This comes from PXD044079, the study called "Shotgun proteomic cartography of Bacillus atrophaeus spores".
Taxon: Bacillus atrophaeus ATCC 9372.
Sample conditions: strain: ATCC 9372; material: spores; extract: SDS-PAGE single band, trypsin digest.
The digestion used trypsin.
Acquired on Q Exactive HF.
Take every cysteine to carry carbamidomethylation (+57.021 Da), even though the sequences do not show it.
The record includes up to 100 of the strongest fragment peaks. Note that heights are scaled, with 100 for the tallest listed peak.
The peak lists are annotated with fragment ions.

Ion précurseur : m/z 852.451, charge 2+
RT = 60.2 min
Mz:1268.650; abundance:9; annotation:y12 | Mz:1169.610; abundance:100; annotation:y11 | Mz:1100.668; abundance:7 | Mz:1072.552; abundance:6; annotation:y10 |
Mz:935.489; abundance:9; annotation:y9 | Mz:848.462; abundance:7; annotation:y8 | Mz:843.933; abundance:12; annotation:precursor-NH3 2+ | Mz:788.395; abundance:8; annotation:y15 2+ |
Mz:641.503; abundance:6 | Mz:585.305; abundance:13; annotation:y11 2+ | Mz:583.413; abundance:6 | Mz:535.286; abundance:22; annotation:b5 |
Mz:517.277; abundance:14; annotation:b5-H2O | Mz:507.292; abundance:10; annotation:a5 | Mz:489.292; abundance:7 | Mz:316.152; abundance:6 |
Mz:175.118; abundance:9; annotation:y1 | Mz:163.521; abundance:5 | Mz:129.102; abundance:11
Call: KYGSVPHSGFGLGLER
Confidence: 0.90
Modifications: none | Intensity explained: 82% | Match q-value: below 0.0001 | From protein: Asparagine--tRNA ligase (asnC, A0ABN3Z9H5) | Position in protein: 389-404 | Taxon: Bacillus atrophaeus | Observed mass: 1702.887 Da